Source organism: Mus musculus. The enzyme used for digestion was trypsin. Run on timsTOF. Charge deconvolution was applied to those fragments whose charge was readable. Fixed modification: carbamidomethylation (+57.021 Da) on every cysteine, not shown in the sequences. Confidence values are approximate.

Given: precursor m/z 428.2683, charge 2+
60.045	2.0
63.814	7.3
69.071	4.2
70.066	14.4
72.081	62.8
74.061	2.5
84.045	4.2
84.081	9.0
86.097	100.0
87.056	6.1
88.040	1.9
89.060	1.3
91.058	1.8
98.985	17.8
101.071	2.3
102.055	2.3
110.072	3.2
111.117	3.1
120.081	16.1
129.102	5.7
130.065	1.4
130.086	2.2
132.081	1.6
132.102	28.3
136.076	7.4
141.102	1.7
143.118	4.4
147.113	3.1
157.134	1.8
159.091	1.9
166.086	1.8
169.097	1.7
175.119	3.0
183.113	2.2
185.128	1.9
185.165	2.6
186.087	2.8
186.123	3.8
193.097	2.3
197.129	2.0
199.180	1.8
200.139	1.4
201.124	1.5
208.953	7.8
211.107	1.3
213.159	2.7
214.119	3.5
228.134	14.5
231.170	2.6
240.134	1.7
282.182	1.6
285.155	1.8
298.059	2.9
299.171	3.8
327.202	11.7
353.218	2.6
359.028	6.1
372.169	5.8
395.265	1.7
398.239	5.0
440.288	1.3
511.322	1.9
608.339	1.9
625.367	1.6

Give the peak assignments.
- y1 +I, 132.10
- y2 +V, 231.17
- b2 +LN, 228.13
- b3 +V, 327.20
- b4 +L, 440.29
- b5 +A, 511.32
- b6 +N, 625.37
- y2-H2O, 213.16
- y4-H2O, 398.24
- b2-NH3, 211.11
- b6-NH3, 608.34
- a2, 200.14
- internal LA-CO, 157.13
- internal LA, 185.13
- internal AN, 186.09
- internal NV-CO, 186.12
- internal NV, 214.12
- internal ANV, 285.16
- internal LAN, 299.17
- imm. V, 72.08
- imm. L/I, 86.10
- imm. N, 87.06

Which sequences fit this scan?
LNVLANVI
Reliability: confident
Close rivals: none close

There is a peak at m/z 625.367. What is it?
m/z 625.367: b6, the first 6 residues (LNVLAN), charge 1+.

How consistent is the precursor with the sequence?
Compared with the calculated m/z (428.2686), the error amounts to -0.6 ppm.

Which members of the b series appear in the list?
b2, b3, b4, b5 and b6.